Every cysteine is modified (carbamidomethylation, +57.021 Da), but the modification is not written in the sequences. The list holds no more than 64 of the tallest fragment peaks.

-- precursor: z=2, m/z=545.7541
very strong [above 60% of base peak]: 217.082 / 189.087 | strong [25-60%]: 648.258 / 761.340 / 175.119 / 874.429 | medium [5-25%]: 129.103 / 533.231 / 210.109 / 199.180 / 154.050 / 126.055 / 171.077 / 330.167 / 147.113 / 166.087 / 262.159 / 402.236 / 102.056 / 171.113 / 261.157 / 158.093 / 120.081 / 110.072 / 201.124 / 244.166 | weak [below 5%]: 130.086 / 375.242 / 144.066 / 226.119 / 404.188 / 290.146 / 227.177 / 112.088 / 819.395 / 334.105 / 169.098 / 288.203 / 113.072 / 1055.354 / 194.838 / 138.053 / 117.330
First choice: SELLDENDR, probability 0.99
PTMs: none | Chemical formula: C43H71N13O20 | Precursor mass error: -0.2 ppm | Backbone bonds with an ion: 7 of 8 | From protein: DNA-directed RNA polymerase subunit beta' (rpoC, Q0K607) | Location: 1289-1297 | Stretches of unproven order: S1-E2
Peak identities: 102.056 is imm E, 112.088 is imm R-NH3, 158.093 is y1-NH3, 175.119 is y1, 189.087 is a2, 199.180 is internal LL-CO, 217.082 is b2, 227.177 is internal LL, 290.146 is y2, 330.167 is b3, 404.188 is y3, 533.231 is y4, 648.258 is y5, 761.340 is y6, 874.429 is y7

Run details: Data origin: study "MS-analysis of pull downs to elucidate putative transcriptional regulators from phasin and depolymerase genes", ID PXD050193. Sample: Cupriavidus necator H16. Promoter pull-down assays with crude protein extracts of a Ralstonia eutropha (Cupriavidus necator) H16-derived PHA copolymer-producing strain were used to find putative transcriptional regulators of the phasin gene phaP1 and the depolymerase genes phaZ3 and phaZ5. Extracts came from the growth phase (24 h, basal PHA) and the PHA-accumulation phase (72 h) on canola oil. Sample conditions: strain: Re2058/pCB113 (derived from H16); material: promoter pull-down eluate from crude protein extract; medium: mineral salts medium with canola oil and urea; treatment: promoter DNA pull-down. Digest: trypsin. Acquisition was done on Q Exactive HF. Fragment m/z values are singly charged equivalents where a charge could be assigned, and as recorded otherwise.